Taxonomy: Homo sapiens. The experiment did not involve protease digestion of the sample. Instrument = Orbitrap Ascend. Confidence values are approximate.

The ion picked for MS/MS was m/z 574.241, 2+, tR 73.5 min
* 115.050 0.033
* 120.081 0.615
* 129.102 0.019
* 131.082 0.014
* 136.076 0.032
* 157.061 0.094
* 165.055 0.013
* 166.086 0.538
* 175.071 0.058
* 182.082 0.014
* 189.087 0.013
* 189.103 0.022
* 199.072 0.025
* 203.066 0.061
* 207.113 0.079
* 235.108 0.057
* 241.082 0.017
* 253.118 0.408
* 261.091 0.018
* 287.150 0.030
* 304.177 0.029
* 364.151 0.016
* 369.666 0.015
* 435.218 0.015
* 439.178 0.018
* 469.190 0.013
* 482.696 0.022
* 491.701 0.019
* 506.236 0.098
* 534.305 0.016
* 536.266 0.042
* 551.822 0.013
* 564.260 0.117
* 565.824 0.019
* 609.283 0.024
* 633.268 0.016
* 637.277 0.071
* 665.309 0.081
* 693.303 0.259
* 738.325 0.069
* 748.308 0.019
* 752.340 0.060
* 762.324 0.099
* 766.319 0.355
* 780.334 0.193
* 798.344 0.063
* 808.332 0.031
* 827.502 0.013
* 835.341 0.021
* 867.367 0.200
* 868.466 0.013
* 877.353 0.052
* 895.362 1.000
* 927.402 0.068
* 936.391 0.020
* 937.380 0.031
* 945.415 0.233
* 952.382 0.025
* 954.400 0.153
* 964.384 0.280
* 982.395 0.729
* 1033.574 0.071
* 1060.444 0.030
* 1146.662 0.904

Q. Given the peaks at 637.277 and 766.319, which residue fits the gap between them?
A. Between the peaks lies a gap of 129.042, matching glutamate (E), for which the residue mass is 129.043.

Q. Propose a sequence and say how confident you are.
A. SDFRMEESF
How sure: 0.99

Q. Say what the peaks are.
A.
120.081: immonium F
166.086: y1+
175.071: a2+
203.066: b2+
235.108: y2-H2O+
253.118: y2+
261.091: internal ME
304.177: internal FR
364.151: y3-H2O+
435.218: internal FRM
439.178: b7-H2O++
482.696: b8-H2O++
491.701: b8++
506.236: b4+
564.260: internal FRME
609.283: a5+
637.277: b5+
738.325: a6+
748.308: b6-H2O+
766.319: b6+
780.334: y6-H2O+
798.344: y6+
867.367: a7+
877.353: b7-H2O+
895.362: b7+
927.402: y7-H2O+
945.415: y7+
954.400: a8+
964.384: b8-H2O+
982.395: b8+
1060.444: y8+

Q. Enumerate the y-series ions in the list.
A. y1, y2, y6, y7 and y8.